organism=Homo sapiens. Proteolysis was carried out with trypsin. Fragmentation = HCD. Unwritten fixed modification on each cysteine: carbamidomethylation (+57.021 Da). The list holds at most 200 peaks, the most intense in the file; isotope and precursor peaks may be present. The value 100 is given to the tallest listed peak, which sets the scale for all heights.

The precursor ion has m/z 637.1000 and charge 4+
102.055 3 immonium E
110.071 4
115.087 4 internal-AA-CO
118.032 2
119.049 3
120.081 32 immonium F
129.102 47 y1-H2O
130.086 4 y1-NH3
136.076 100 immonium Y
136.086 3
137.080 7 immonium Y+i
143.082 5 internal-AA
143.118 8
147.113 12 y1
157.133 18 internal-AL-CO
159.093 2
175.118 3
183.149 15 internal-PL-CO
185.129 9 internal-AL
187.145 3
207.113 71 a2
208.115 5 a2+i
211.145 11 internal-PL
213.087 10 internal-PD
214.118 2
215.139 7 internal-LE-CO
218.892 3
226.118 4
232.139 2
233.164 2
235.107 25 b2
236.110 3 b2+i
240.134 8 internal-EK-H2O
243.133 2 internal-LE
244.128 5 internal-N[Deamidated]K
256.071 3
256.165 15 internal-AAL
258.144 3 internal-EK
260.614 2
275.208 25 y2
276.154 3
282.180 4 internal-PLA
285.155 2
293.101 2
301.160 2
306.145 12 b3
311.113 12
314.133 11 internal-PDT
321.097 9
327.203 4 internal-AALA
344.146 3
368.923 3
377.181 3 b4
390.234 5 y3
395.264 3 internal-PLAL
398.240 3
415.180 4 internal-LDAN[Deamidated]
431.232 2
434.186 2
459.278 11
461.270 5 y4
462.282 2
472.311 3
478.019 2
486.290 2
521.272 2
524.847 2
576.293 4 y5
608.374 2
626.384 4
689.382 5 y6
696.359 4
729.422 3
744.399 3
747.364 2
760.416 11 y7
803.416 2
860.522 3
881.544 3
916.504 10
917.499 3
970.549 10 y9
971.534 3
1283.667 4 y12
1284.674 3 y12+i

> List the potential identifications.
AYAALAALEKLFPDTPLALDAN[Deamidated]KK [probable, 90%]

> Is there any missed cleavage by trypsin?
2, on the C-terminal side of K10 and K23.